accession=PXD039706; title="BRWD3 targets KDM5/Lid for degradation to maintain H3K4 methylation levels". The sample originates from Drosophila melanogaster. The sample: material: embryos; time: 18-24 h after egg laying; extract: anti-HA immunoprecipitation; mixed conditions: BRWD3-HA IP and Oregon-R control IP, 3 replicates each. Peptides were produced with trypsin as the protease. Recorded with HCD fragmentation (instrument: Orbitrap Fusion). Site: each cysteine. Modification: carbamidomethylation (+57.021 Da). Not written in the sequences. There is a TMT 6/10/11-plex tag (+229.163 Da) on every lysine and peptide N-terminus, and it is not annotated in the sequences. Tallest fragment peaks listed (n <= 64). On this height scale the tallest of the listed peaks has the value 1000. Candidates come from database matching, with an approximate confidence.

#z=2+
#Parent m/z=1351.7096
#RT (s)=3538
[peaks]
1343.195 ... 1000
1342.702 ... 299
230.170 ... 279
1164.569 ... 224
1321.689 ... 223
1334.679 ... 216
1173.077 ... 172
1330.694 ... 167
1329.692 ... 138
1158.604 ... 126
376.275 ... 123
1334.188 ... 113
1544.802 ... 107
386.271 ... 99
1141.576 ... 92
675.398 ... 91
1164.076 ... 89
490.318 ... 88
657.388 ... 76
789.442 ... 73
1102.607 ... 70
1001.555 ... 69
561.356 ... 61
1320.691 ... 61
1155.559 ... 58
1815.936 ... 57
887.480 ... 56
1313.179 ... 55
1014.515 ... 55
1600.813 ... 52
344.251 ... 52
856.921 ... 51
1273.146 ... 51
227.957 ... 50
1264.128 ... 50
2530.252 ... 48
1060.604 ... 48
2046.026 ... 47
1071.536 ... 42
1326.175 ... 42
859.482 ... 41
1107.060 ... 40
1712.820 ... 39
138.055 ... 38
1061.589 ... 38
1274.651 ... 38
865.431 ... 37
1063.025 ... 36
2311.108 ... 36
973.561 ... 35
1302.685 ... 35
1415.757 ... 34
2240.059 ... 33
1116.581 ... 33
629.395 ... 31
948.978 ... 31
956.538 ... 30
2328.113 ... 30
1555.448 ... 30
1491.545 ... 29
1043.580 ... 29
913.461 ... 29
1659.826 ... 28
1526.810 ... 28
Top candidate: RAAETERDELAEEIANNANK (confident)
Modified residues: only the fixed ones
Monoisotopic mass: 2701.4037 Da
Bond coverage: 14 of 19
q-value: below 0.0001
Measured neutral mass: 2701.405 Da
Order not shown by the fragments: A2-E4, T5-E6, A11-E12, I14-A15
Peak assignments: 230.17 tag ion | 376.28 y1 | 386.27 b1 | 490.32 y2 | 561.36 y3 | 629.40 a4 | 657.39 b4 | 675.40 y4 | 789.44 y5 | 856.92 b13-NH3 2+ | 859.48 a6 | 865.43 b13 2+ | 887.48 b6 | 913.46 b14-NH3 2+ | 948.98 b15-NH3 2+ | 956.54 y7-NH3 | 973.56 y7 | 1014.52 b16 2+ | 1043.58 b7 | 1063.03 b17-NH3 2+ | 1071.54 b17 2+ | 1102.61 y8 | 1107.06 b18 2+ | 1141.58 b8-NH3 | 1155.56 b19-NH3 2+ | 1158.60 b8 | 1164.08 b19 2+ | 1164.57 b19 2+ M+1 | 1302.69 y10 | 1342.70 parent-H2O 2+ | 1343.20 parent-NH3 2+ | 1415.76 y11 | 1526.81 y12-H2O | 1544.80 y12 | 1600.81 b12 | 1659.83 y13 | 1712.82 b13-NH3 | 1815.94 y14 | 2046.03 y16